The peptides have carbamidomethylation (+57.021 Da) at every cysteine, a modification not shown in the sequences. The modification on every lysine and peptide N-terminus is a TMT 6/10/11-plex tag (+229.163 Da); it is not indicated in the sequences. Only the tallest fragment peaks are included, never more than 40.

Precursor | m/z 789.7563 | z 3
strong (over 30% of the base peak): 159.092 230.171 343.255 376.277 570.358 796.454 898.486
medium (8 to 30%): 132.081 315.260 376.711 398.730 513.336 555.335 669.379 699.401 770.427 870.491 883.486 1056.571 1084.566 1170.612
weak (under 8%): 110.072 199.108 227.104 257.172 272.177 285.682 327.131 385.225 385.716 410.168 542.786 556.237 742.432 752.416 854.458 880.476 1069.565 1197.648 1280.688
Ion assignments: {"376.277": "y1 +K", "513.336": "y2 +H", "257.172": "y2++", "570.358": "y3 +G", "285.682": "y3++", "699.401": "y4 +E", "796.454": "y5 +P", "398.730": "y5++", "883.486": "y6 +S", "1069.565": "y7 +W", "1170.612": "y8 +T", "343.255": "b1 +I", "555.335": "b3 +PN[Deamidated]", "669.379": "b4 +N", "770.427": "b5 +T", "898.486": "b6 +Q", "1084.566": "b7 +W", "1197.648": "b8 +I", "752.416": "b5-H2O", "880.476": "b6-H2O", "1280.688": "b9-H2O", "315.260": "a1", "742.432": "a5", "870.491": "a6", "1056.571": "a7", "199.108": "int(PE-CO)", "227.104": "int(PE)", "327.131": "int(PN[Deamidated]N)", "556.237": "int(PN[Deamidated]NTQ)", "110.072": "imm H", "159.092": "imm W", "230.171": "cleaved tag"}
Candidate: IPN[Deamidated]NTQWITWSPEGHK - high
Formula: C103[13C]8H165N25[15N]2O30
Precursor error: +1.9 ppm
Intensity explained: 93%
Bond coverage: 14 of 15
Organism: Mus musculus
Order not fixed by the main ion series: P2-N3

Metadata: The specimen is from Mus musculus. Sample conditions: strain: C57BL/6J; material: pancreatic islets.